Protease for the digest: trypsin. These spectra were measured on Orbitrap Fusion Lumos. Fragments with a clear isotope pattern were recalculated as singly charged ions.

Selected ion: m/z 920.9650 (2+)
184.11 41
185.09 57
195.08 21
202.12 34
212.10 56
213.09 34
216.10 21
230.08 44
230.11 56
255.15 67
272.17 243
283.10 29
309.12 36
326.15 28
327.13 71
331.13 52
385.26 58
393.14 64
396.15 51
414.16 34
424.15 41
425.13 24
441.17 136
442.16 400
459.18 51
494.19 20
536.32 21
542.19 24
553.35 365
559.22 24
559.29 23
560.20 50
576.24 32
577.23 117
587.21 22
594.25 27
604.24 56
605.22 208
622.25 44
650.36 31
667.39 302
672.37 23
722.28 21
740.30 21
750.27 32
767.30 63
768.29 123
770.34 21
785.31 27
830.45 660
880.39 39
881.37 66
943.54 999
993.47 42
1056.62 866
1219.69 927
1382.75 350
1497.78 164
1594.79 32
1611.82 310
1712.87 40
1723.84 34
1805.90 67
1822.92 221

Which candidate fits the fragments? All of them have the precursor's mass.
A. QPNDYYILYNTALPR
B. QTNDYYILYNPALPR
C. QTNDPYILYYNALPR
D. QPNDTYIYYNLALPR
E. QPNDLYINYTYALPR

Best fit: B
The counts of b and y ions that match are 3 for A, 16 for B, 8 for C, 3 for D and 3 for E.

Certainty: almost certain
Identified fragments: 202.12 (a_2) | 212.10 (b_2-H2O) | 213.09 (b_2-NH3) | 216.10 (internal-TN) | 230.08 (internal-ND) | 230.11 (b_2) | 255.15 (y_2-NH3) | 272.17 (y_2) | 326.15 (b_3-H2O) | 327.13 (b_3-NH3) | 331.13 (internal-TND) | 385.26 (y_3) | 393.14 (internal-NDY) | 441.17 (b_4-H2O) | 442.16 (b_4-NH3) | 459.18 (b_4) | 494.19 (internal-TNDY) | 536.32 (y_5-NH3) | 553.35 (y_5) | 594.25 (a_5) | 604.24 (b_5-H2O) | 605.22 (b_5-NH3) | 622.25 (b_5) | 650.36 (y_6-NH3) | 667.39 (y_6) | 767.30 (b_6-H2O) | 768.29 (b_6-NH3) | 785.31 (b_6) | 830.45 (y_7) | 880.39 (b_7-H2O) | 881.37 (b_7-NH3) | 943.54 (y_8) | 993.47 (b_8-H2O) | 1056.62 (y_9) | 1219.69 (y_10) | 1382.75 (y_11) | 1497.78 (y_12) | 1594.79 (y_13-NH3) | 1611.82 (y_13) | 1712.87 (y_14)